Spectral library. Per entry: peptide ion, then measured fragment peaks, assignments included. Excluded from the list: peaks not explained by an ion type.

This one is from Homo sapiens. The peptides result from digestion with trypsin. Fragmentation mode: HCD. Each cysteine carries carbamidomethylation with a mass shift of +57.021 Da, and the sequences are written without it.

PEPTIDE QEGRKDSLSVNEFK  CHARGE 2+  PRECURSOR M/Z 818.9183
120.080 115 imm(F) | 129.102 498 y1-H2O | 130.086 149 y1-NH3 | 147.113 460 y1 | 216.097 148 int NE-CO | 244.092 243 int NE | 276.170 90 y2-H2O | 294.181 664 y2 | 405.212 266 y3-H2O | 423.224 174 y3 |
520.238 86 y4-NH3 | 537.265 284 y4 | 541.786 107 b10-H2O²⁺ | 598.804 125 b11-H2O²⁺ | 607.807 173 b11²⁺ | 663.323 304 b12-H2O²⁺ | 663.815 218 b12-NH3²⁺ | 672.330 353 b12²⁺ | 690.366 263 y12²⁺ | 714.352 232 b6 |
723.365 176 y6 | 736.860 109 b13-H2O²⁺ | 737.349 112 b13-NH3²⁺ | 745.864 188 b13²⁺ | 809.912 816 precursor-H2O²⁺ | 810.403 1000 precursor-NH3²⁺ | 914.468 144 b8 | 923.479 151 y8 | 983.488 108 b9-H2O | 1001.502 126 b9 |
1020.503 87 y9-H2O | 1072.574 270 a10 | 1100.564 226 b10 | 1214.610 306 b11 | 1315.658 278 a12 | 1326.625 142 b12-NH3 | 1343.651 511 b12 | 1490.709 103 b13
Chance of being right: 98%

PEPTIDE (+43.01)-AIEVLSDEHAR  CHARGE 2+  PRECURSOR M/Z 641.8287
102.055 76 imm(E) | 110.071 125 imm(H) | 115.050 106 b1 | 158.092 28 y1-NH3 | 173.128 18 int LS-CO | 175.119 283 y1 | 183.112 100 int LS-H2O | 185.164 61 int VL-CO | 200.139 202 a2 | 201.123 167 int LS |
209.103 36 int HA | 211.107 35 int EV-H2O | 213.159 29 int VL | 215.139 93 int IE-CO | 228.134 774 b2 | 229.118 74 int EV | 243.134 395 int IE | 245.077 19 int DE | 246.156 90 y2 | 249.098 21 int EH-H2O |
267.108 46 int EH | 329.181 40 a3 | 338.146 18 int EHA | 342.201 65 int IEV | 357.176 803 b3 | 366.188 80 y3-NH3 | 383.215 257 y3 | 456.244 90 b4 | 469.167 38 int SDEH | 494.246 41 y4-H2O |
495.229 40 y4-NH3 | 512.257 511 y4 | 610.257 30 y5-NH3 | 627.284 175 y5 | 696.304 29 y6-H2O | 697.288 71 y6-NH3 | 714.316 896 y6 | 809.390 52 y7-H2O | 810.373 70 y7-NH3 | 827.400 1000 y7 |
909.445 46 y8-NH3 | 926.469 602 y8 | 1055.510 433 y9 | 1168.593 29 y10
Chance of being right: 99%

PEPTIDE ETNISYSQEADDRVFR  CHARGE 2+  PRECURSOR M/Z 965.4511
136.076 88 imm(Y) | 175.119 593 y1 | 213.087 116 b2-H2O | 216.097 99 int TN | 231.097 146 b2 | 322.187 104 y2 | 327.129 436 b3-H2O | 345.140 624 b3 | 421.255 262 y3 | 430.229 178 a4 |
440.213 86 b4-H2O | 458.224 119 b4 | 527.245 159 b5-H2O | 545.254 81 b5 | 560.329 104 y4-NH3 | 577.356 550 y4 | 611.789 74 y10²⁺ | 674.371 108 y5-H2O | 675.355 161 y5-NH3 | 690.305 82 b6-H2O |
692.382 425 y5 | 693.322 109 y11²⁺ | 736.842 176 y12²⁺ | 790.378 74 y6-NH3 | 793.381 87 y13²⁺ | 850.405 130 y14²⁺ | 861.418 78 y7-NH3 | 878.442 131 y7 | 900.927 214 y15²⁺ | 901.429 278 y15²⁺ iso1 |
956.444 1000 precursor-H2O²⁺ | 990.461 107 y8-NH3 | 1118.525 127 y9-NH3 | 1204.561 83 y10-H2O | 1205.555 293 y10-NH3 | 1222.567 75 y10 | 1368.617 212 y11-NH3 | 1385.629 78 y11 | 1454.655 88 y12-H2O | 1455.648 516 y12-NH3 |
1472.677 129 y12 | 1727.787 92 a15 | 1755.772 106 b15
Chance of being right: 99%